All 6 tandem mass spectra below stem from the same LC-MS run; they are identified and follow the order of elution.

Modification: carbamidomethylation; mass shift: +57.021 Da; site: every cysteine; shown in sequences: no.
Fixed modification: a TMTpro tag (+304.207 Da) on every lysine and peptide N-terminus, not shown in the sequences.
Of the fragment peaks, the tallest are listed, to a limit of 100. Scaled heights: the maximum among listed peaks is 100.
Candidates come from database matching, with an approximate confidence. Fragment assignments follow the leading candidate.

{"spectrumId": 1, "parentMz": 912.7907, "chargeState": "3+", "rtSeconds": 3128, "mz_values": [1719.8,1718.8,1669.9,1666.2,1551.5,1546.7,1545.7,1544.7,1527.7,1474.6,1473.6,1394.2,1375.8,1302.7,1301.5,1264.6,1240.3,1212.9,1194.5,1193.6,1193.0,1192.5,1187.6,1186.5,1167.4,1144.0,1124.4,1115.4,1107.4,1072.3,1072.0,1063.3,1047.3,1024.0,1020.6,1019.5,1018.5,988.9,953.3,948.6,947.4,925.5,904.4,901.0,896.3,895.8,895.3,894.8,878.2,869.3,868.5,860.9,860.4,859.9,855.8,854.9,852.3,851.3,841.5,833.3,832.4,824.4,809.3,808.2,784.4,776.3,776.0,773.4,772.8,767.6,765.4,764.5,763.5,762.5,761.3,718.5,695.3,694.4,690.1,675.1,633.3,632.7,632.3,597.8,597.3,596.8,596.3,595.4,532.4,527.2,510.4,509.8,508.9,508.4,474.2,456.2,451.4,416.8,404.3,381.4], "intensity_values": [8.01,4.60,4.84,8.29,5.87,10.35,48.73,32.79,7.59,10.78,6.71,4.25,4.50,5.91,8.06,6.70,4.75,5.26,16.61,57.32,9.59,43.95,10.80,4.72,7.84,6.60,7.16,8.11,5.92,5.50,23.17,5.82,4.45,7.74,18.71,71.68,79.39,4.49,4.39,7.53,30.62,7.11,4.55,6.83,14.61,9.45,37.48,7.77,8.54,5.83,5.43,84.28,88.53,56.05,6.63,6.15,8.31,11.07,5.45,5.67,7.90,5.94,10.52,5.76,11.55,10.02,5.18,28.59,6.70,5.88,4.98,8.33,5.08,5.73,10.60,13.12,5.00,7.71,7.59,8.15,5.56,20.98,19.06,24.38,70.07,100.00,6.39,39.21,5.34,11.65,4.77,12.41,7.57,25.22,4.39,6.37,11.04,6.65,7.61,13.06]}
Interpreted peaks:
451.4 → y1 +K
508.4 → y2 +G
595.4 → y3 +S
694.4 → y4 +V
809.3 → y5 +D
1192.5 → y9
596.8 → y9(2+)
632.3 → y10(2+) +A
718.5 → y12(2+) +GD
776.3 → y13(2+) +N[+0.9840]
1718.8 → y15 +PA
860.4 → y15(2+)
895.3 → y16(2+) +A
1024.0 → y19(2+) +AAD
404.3 → b1 +V
532.4 → b3 +GA
761.3 → b6 +SAA
381.4 → b6(2+)
832.4 → b7 +A
947.4 → b8 +D
1018.5 → b9 +A
509.8 → b9(2+)
1186.5 → b11 +PA
1473.6 → b14 +N[+0.9840]GD
1544.7 → b15 +A
773.4 → b15(2+)
1072.0 → b21(2+)
1527.7 → b15-NH3
851.3 → y15-NH3(2+) or y15-H2O(2+)
1115.4 → b22(2+) or b10
596.3 → y3 13C
762.5 → b6 13C
948.6 → b8 13C
Interpretation: VGASAAADAPAN[+0.9840]GDAPGNDDVSGK
P(correct): 95%
Modifications: deamidation on N12
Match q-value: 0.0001
From protein: serine-type D-Ala-D-Ala carboxypeptidase (KY5_3489c, A0A291QAI1)
Residues whose order the peaks leave open: G2-A3, S4-A5, P10-A11, G13-D14, P16-D19

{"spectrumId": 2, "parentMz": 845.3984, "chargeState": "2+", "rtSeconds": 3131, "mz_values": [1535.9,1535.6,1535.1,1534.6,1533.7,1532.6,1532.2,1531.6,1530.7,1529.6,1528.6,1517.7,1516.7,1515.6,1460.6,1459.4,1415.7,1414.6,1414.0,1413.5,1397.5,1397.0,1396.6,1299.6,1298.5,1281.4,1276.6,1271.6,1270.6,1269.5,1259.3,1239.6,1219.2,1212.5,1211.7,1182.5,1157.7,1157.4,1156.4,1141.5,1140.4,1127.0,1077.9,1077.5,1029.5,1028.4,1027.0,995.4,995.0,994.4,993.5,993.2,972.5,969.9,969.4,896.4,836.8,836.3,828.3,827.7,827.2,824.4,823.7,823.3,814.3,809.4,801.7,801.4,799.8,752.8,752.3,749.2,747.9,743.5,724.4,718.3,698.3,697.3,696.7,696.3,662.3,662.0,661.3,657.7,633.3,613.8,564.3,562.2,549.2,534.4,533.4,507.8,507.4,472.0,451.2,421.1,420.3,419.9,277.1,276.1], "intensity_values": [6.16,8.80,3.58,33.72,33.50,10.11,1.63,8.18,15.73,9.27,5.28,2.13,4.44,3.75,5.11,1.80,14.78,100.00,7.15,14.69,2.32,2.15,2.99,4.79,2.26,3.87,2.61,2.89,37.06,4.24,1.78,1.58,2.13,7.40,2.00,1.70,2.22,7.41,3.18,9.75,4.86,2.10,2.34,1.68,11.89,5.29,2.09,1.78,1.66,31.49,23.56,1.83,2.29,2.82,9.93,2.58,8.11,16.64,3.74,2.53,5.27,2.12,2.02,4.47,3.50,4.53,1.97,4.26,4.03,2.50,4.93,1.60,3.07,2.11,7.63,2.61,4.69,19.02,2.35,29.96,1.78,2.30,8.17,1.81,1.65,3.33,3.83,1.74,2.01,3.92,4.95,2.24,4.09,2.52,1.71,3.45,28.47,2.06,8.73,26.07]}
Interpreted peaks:
276.1 → y2 +TR
549.2 → y5 +ASD
696.3 → y6 +F
1028.4 → y9 +GCD
1156.4 → y10 +Q
1269.5 → y11 +I
420.3 → b1 +D
533.4 → b2 +I
661.3 → b3 +Q
718.3 → b4 +G
993.5 → b6 +CD
1140.4 → b7 +F
1298.5 → b9 +AS
1413.5 → b10 +D
1396.6 → b10-NH3
1270.6 → a9
836.8 → prec-NH3(2+)
421.1 → b1 13C
Interpretation: DIQGCDFASDTR selected as M+1
P(correct): 95%
Modifications: only the fixed ones
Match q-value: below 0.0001
From protein: Putative secreted protein (KY5_7005c, A0A291QKN4)
Residues whose order the peaks leave open: C5-D6, A8-S9, T11-R12

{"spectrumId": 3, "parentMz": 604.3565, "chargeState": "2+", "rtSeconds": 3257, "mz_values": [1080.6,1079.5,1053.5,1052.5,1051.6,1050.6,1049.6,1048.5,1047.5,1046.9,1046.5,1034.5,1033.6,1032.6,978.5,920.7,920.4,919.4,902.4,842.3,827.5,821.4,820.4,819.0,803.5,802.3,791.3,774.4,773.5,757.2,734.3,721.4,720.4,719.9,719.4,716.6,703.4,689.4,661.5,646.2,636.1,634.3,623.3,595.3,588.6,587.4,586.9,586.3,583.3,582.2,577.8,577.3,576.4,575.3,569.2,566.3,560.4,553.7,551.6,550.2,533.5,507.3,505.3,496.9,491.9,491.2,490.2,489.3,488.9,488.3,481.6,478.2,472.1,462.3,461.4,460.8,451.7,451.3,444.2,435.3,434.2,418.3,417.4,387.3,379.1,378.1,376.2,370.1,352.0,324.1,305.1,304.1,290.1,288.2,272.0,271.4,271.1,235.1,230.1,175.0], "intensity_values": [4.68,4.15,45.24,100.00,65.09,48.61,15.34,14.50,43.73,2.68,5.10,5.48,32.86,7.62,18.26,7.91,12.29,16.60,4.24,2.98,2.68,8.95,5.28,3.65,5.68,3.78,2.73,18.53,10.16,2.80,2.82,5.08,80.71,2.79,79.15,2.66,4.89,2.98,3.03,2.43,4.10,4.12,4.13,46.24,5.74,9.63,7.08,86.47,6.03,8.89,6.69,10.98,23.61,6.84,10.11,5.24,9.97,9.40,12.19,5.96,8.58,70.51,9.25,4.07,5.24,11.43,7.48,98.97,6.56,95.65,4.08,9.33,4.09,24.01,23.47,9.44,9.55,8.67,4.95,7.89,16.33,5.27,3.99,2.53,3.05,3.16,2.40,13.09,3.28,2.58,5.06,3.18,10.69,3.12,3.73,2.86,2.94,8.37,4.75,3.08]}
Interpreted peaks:
175.0 → y1 +R
288.2 → y2 +I
387.3 → y3 +V
488.3 → y4 +T
773.5 → y7 +AVD
434.2 → b1 +E
505.3 → b2 +A
719.4 → b4 +VD
820.4 → b5 +T
919.4 → b6 +V
1032.6 → b7 +I
370.1 → y3-NH3
576.4 → a3
920.4 → b6 13C
Interpretation: EAVDTVIR selected as M+1
P(correct): 95%
Modifications: only the fixed ones
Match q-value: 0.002
From protein: Uncharacterized protein (KY5_1530c, A0A291Q4U0)
Residues whose order the peaks leave open: V3-D4

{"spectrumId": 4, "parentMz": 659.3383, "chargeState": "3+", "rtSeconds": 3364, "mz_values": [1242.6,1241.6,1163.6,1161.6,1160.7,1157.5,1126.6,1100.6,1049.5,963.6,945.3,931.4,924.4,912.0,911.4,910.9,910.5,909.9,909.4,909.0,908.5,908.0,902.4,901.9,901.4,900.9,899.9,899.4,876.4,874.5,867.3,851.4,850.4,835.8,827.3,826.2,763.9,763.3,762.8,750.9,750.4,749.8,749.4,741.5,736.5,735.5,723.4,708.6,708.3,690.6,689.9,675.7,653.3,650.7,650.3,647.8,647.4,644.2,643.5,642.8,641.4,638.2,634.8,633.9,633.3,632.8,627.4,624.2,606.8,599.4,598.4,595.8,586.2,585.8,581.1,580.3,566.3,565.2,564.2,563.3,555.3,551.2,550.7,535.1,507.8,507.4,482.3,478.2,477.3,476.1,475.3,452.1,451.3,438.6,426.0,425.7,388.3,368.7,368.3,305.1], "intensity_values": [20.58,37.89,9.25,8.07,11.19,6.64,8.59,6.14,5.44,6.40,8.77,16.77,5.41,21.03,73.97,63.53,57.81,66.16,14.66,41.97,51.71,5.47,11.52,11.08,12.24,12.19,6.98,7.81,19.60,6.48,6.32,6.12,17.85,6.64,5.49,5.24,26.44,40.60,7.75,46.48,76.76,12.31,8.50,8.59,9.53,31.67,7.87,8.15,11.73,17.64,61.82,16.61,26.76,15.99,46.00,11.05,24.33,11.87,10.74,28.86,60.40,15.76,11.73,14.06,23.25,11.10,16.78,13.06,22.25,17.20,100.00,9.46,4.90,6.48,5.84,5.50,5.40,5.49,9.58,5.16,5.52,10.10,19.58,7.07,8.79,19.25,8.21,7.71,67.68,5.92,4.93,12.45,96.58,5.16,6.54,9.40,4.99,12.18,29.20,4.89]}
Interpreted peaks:
451.3 → y1 +K
598.4 → y2 +F
735.5 → y3 +H
850.4 → y4 +D
507.4 → y5(2+) +Y
1100.6 → y6 +S
550.7 → y6(2+)
586.2 → y7(2+) +A
750.4 → y11(2+)
477.3 → b2 +GN[+0.9840]
708.3 → b5 +SSG
876.4 → b7 +PA
963.6 → b8 +S
482.3 → b8(2+)
1126.6 → b9 +Y
1241.6 → b10 +D
689.9 → b11(2+) +H
763.3 → b12(2+) +F
580.3 → y2-H2O
633.3 → b4-H2O
564.2 → b3 or b9(2+)
653.3 → prec-H2O(3+)
452.1 → y1 13C
478.2 → b2 13C
599.4 → y2 13C
736.5 → y3 13C
851.4 → y4 13C
1242.6 → b10 13C
Interpretation: GN[+0.9840]SSGPASYDHFK
P(correct): 95%
Modifications: deamidation on N2
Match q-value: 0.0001
From protein: Lipoprotein (KY5_4663c, A0A291QDA6)
Residues whose order the peaks leave open: G1-N2, S3-G5

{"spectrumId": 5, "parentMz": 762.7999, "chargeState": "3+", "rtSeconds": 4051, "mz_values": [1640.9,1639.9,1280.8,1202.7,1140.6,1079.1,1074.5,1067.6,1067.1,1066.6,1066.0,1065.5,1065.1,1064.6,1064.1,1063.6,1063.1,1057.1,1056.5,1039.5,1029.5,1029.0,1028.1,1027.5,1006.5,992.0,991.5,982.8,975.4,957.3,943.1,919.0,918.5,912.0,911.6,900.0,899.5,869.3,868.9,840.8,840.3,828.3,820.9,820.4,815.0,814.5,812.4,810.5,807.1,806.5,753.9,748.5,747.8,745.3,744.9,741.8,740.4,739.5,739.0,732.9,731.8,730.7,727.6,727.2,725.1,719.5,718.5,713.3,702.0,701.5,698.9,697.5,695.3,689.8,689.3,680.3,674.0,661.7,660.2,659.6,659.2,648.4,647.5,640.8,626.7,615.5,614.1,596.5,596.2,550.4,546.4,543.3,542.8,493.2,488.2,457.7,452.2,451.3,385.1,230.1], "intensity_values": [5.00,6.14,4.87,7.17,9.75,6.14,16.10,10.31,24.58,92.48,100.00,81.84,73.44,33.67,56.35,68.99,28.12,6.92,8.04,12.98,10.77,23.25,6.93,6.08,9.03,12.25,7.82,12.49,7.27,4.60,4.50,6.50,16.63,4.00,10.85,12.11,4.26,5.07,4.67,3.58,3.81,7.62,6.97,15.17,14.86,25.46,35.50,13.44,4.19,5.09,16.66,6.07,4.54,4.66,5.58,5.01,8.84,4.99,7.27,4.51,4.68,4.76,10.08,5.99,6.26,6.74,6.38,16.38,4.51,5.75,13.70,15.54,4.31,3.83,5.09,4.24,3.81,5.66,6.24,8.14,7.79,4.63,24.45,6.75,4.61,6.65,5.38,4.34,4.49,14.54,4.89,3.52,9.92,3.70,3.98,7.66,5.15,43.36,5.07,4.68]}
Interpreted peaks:
451.3 → y1 +K
550.4 → y2 +V
647.5 → y3 +P
810.5 → y4 +Y
1006.5 → y6 +PV
1202.7 → y8 +PV
814.5 → y12(2+)
900.0 → y14(2+) +GL
943.1 → y15(2+) +S
546.4 → b3 +PSG
659.6 → b4 +L
542.8 → b8(2+)
1280.8 → b10 +PV
739.0 → b12(2+) +PV
1639.9 → b13 +Y
820.4 → b13(2+)
868.9 → b14(2+) +P
918.5 → b15(2+) +V
1066.6 → b8-H2O
452.2 → y1 13C
648.4 → y3 13C
1640.9 → b13 13C
Interpretation: PSGLPATRPVPVYPVK
P(correct): 99%
Modifications: only the fixed ones
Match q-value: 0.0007
Residues whose order the peaks leave open: P5-R8, P9-V10, P11-V12

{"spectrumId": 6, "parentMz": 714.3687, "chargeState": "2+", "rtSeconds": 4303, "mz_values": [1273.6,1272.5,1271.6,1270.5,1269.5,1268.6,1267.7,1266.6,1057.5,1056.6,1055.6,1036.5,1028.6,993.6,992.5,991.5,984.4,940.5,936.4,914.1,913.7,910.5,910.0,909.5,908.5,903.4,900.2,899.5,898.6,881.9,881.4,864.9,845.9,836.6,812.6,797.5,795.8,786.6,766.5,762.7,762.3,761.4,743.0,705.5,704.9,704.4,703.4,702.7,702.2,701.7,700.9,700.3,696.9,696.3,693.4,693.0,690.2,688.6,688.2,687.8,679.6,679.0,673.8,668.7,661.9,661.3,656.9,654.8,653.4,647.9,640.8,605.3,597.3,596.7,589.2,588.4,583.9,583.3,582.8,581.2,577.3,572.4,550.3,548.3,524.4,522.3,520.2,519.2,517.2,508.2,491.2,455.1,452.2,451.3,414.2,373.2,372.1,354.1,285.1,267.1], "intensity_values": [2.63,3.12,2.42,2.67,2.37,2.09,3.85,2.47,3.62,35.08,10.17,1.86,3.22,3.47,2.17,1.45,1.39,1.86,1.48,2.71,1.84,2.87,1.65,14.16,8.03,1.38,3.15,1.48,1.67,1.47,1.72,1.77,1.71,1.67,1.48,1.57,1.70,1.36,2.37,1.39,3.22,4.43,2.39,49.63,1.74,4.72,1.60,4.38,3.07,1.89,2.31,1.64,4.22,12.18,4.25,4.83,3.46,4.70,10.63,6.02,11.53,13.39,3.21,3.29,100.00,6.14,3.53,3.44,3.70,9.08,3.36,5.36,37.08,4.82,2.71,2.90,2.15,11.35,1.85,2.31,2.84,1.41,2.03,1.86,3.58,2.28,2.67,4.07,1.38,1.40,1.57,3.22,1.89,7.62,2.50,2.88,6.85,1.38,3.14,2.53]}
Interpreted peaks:
372.1 → y3 +HES
519.2 → y4 +F
605.3 → b3 +SVN
704.4 → b4 +V
761.4 → b5 +G
908.5 → b6 +F
1055.6 → b7 +F
597.3 → b8(2+) +H
577.3 → a3
Interpretation: SVNVGFFHES selected as M+1
P(correct): 99%
Modifications: only the fixed ones
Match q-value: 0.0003
From protein: FHA domain-containing protein (KY5_2406c, A0A291Q7L5)
Residues whose order the peaks leave open: S1-N3, E9-S10

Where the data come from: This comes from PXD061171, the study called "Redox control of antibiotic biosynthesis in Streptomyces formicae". The biological material was derived from Streptomyces formicae. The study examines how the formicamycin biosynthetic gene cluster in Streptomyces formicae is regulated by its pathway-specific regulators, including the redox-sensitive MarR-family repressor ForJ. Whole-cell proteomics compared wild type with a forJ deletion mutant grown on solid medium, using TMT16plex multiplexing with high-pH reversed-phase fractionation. The sample: material: whole-cell biomass; medium: SFM agar; time: 5 days growth. Digestion protease: trypsin. Spectra from Orbitrap Eclipse, fragmentation method CID. Fragment m/z values are accurate only to about 0.5.